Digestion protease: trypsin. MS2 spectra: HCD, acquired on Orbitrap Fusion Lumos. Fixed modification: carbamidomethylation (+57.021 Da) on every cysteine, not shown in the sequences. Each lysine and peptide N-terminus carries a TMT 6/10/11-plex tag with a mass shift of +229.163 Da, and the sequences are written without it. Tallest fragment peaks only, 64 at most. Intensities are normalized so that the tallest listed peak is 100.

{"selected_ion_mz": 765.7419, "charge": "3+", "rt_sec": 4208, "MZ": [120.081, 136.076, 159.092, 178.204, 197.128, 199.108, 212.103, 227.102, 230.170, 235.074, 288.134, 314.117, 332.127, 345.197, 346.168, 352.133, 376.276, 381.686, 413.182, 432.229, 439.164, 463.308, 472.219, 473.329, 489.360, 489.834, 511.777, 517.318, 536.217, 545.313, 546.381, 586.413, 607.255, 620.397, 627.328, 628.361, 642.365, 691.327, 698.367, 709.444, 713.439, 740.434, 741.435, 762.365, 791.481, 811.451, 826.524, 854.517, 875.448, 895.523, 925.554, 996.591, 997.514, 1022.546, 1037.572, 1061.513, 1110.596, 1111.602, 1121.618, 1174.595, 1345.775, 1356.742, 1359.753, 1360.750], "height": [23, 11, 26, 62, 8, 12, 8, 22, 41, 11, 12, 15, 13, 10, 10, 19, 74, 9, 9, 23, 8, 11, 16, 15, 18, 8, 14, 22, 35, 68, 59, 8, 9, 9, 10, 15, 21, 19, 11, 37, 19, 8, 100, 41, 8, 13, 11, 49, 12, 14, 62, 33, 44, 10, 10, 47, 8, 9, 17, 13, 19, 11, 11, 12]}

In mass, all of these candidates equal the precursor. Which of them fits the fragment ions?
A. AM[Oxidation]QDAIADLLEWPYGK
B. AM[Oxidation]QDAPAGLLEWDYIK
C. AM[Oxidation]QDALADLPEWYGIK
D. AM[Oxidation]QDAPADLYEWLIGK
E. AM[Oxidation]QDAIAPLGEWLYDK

C. b and y ions matched: 7 for A, 4 for B, 11 for C, 4 for D and 4 for E.

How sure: almost certain, 99%
Peak assignments:
y1	376.276
y3	546.381
b8	1061.513
b8-CH4SO	997.514
b5	762.365
whole tag	230.170
y4	709.444
EWYG internal	536.217
Imm-W	159.092
b4	691.327
y2	489.360
y7	1121.618
y5	895.523
b9	1174.595
b6-CH4SO	811.451
b6	875.448
Imm-Y	136.076
b5-CH4SO	698.367
b4-CH4SO	627.328
b9-CH4SO isotope	1111.602
PEW internal	413.182
b9-CH4SO	1110.596